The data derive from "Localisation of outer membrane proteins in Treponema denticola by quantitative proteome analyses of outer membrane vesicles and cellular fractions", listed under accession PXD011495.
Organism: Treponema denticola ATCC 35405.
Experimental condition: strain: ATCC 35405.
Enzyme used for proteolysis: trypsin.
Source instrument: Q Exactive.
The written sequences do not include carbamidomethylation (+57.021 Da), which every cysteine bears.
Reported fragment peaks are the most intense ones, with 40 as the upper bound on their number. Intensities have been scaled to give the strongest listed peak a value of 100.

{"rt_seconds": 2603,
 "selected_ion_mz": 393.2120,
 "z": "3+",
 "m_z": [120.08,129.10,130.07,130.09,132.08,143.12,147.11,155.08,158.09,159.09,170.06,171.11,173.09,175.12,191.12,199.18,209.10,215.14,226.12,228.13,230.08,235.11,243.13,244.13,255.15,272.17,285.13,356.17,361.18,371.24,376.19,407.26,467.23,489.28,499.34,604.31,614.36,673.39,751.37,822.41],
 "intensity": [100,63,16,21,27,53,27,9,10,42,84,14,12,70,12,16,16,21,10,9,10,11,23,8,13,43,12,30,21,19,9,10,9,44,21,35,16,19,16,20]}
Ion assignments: y1 175.12, y3 361.18, y4 489.28, y5 604.31, y6 751.37, y6^2 376.19, y7 822.41, y1-NH3 158.09, y8-H2O^2 467.23, a2 199.18, imm F 120.08
Peptide candidates: {"ILEAFDKADR": "very high, 99%"}
Modified residues: none; Formula: C52H84N14O17; Matched intensity: 34%; From protein: Lipoprotein, putative (TDE_0939, Q73P60); Residues: 79-88; Organism: Treponema denticola; Residues whose order the peaks leave open: I1-E3, A8-D9